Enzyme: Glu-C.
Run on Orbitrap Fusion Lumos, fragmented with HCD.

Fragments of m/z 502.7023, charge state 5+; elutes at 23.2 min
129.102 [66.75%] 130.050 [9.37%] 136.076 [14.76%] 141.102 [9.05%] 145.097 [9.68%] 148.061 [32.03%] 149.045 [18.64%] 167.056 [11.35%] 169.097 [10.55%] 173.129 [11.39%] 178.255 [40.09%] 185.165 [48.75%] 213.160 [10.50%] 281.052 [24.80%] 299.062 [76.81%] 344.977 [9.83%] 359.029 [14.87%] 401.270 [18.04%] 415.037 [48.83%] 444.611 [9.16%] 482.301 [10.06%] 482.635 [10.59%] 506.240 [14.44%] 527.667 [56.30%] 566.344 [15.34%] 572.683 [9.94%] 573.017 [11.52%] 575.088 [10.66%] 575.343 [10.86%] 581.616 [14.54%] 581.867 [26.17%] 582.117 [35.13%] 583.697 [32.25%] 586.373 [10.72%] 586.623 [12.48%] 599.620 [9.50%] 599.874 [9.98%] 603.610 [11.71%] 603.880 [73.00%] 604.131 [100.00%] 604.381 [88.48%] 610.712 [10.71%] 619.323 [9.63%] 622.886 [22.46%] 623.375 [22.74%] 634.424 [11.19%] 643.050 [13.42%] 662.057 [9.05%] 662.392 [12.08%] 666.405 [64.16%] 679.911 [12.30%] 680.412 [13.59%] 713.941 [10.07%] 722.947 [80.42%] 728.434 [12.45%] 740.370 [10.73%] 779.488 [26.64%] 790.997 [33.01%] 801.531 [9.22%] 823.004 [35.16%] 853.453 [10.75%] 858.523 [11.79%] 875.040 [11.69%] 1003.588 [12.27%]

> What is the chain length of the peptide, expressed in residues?
23 residues.

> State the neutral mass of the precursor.
2508.475 Da, where the mass equals 5 times (m/z − 1.00728).

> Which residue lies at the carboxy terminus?
Glutamate [E].

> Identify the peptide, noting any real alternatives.
VLNKAGPNASIISLKSDKKRKLE
Chance of being right: 99%

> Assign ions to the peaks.
148.061 -> y1 | 801.531 -> y6 | 401.270 -> y6(2+) | 1003.588 -> y8 | 566.344 -> y9(2+) | 622.886 -> y10(2+) | 666.405 -> y11(2+) | 722.947 -> y12(2+) | 482.301 -> y12(3+) | 779.488 -> y13(2+) | 823.004 -> y14(2+) | 858.523 -> y15(2+) | 572.683 -> y15(3+) | 643.050 -> y17(3+) | 662.057 -> y18(3+) | 728.434 -> y20(3+) | 213.160 -> b2 | 680.412 -> b7 | 130.050 -> y1-H2O | 713.941 -> y12-H2O(2+) | 662.392 -> b7-H2O | 185.165 -> a2 | 482.635 -> y12(3+) isotope | 573.017 -> y15(3+) isotope

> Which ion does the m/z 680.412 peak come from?
The ion b7 accounts for m/z 680.412: the first 7 residues (VLNKAGP), charge 1+.